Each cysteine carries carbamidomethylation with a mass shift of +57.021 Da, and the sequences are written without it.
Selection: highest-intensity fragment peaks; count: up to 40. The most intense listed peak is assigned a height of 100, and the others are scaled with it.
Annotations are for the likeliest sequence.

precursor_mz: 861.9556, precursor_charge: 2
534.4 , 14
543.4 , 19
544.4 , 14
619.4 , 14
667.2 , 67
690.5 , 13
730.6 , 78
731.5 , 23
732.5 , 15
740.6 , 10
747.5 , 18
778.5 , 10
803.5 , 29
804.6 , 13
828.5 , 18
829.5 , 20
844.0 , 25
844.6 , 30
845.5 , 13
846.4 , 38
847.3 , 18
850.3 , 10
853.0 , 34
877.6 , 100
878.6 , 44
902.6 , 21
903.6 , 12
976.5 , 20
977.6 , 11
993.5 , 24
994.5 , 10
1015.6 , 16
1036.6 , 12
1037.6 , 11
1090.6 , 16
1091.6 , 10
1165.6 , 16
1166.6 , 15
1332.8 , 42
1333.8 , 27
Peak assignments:
534.4	y4
730.6	y6
877.6	y7
747.5	b7
846.4	b8
993.5	b9
828.5	b8-H2O
829.5	b8-NH3
976.5	y8 or b9-NH3
1090.6	y9 or b10
853.0	prec-H2O²⁺
731.5	y6 13C
847.3	b8 13C
878.6	y7 13C
994.5	b9 13C
Candidate sequences:
* VTTDSENVFPVFVLR (prob. 90%)
Theoretical neutral mass: 1721.8988 Da; Share of listed intensity explained: 50%; Precursor neutral mass: 1721.897 Da; Residues whose order the peaks leave open: V1-N7, P10-V11, F12-R15

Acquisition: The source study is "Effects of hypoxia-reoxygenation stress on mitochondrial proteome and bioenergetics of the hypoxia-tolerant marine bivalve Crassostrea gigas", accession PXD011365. Organism: Magallana gigas. Experimental condition: material: gill mitochondria; extract: phosphoprotein-enriched mitochondrial proteins. Proteins were subjected to digestion with trypsin. Low-resolution MS/MS; allow 0.5 m/z on fragment masses.